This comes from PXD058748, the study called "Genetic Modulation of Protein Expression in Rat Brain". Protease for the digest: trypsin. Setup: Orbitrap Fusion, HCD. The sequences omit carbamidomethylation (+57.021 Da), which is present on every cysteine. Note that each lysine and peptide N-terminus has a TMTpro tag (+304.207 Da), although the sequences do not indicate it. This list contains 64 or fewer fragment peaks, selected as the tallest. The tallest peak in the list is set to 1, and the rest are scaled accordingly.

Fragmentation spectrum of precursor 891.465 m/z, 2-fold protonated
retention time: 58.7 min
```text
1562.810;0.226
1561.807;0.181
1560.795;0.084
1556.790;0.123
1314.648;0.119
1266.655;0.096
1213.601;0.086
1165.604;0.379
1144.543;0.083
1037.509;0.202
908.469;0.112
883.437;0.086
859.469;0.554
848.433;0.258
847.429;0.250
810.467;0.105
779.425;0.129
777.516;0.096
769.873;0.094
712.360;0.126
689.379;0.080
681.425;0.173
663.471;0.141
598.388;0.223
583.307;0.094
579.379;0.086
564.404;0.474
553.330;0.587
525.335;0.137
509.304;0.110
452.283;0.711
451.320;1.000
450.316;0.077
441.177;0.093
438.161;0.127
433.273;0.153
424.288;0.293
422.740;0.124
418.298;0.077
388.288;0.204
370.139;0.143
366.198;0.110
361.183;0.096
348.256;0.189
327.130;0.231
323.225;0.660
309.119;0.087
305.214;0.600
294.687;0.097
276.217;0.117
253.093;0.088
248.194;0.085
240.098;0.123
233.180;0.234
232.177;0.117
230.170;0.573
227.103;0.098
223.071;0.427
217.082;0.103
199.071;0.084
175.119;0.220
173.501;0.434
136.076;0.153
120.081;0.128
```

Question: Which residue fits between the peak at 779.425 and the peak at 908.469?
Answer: The observed gap, 129.044, agrees with the residue mass of glutamate (E), 129.043.

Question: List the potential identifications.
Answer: FTPEEEM[Oxidation]FK [very strong, 99%]

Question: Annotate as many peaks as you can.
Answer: 451.320: y1+ | 598.388: y2+ | 452.283: b1+ | 553.330: b2+ | 779.425: b4+ | 908.469: b5+ | 1037.509: b6+ | 681.425: y3-CH4SO+ | 810.467: y4-CH4SO+ | 1165.604: y7-CH4SO+ | 1266.655: y8-CH4SO+ | 424.288: a1+ | 525.335: a2+ | 859.469: parent-CH4SO++ | 120.081: imm(F) | 305.214: cleaved tag

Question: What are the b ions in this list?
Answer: b1, b2, b4, b5 and b6.

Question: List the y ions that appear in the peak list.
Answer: y1 and y2.

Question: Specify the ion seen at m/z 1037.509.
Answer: m/z 1037.509 represents b6+, namely the first 6 residues (FTPEEE), charge 1+.